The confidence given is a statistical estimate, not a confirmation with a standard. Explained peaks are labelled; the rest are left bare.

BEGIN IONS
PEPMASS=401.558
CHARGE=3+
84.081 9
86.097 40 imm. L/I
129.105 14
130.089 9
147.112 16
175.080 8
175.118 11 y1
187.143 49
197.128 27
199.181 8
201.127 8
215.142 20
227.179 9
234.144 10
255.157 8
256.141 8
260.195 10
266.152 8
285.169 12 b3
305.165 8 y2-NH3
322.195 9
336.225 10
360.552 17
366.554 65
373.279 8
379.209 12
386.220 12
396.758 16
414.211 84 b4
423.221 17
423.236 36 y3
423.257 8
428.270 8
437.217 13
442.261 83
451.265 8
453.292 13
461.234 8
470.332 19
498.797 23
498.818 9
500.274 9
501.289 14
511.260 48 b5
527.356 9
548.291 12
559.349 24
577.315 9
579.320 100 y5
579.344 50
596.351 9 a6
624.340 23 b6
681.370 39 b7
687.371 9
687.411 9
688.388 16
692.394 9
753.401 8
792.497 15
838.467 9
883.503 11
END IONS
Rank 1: RAGEPLGVTFR
Confidence: very high
PTMs: none; Theoretical neutral mass: 1201.6568 Da; Observed mass: 1201.652 Da

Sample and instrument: The sample material stems from Homo sapiens. One-shot shotgun proteome profiling of a human induced pluripotent stem cell line without prefractionation, using a long monolithic silica C18 capillary column and a long gradient. Measurements were made in triplicate to build a customised protein database. Digested with trypsin. What were the spectra measured on? TripleTOF 5600.